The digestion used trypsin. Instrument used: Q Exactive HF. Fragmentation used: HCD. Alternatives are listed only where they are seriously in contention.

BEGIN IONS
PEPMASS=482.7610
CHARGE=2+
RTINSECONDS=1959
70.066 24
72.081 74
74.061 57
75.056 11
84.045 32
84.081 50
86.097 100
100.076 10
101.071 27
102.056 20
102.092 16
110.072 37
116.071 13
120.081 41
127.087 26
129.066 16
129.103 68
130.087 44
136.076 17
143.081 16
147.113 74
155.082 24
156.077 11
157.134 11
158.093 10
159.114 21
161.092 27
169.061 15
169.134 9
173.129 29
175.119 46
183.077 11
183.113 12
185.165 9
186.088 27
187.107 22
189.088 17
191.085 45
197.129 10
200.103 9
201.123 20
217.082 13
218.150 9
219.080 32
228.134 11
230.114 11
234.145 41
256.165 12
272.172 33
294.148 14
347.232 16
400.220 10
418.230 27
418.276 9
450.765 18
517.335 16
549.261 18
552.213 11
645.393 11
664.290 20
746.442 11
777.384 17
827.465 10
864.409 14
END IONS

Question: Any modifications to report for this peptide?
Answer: Affirmative: oxidation on M1.

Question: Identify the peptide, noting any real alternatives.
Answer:
1. M[Oxidation]ATQVALSK (almost certain, 99%)

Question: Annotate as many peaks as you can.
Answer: 72.081 is Imm-V, 74.061 is Imm-T, 84.045 is Imm-Q-NH3, 84.081 is Imm-K-NH3, 86.097 is Imm-L/I, 101.071 is Imm-Q, 129.103 is y1-H2O, 130.087 is y1-NH3, 147.113 is y1, 155.082 is b2-CH4SO, 191.085 is a2, 201.123 is y4-NH3²⁺, 219.080 is b2, 234.145 is y2, 347.232 is y3, 400.220 is int ATQV, 450.765 is p-CH4SO²⁺, 517.335 is y5, 645.393 is y6, 746.442 is y7

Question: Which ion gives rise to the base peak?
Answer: Ion Imm-L/I is the peak at m/z 86.097: the immonium ion of leucine or isoleucine.

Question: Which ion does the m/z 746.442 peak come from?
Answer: The signal at m/z 746.442 corresponds to y7, namely the last 7 residues (TQVALSK), charge 1+.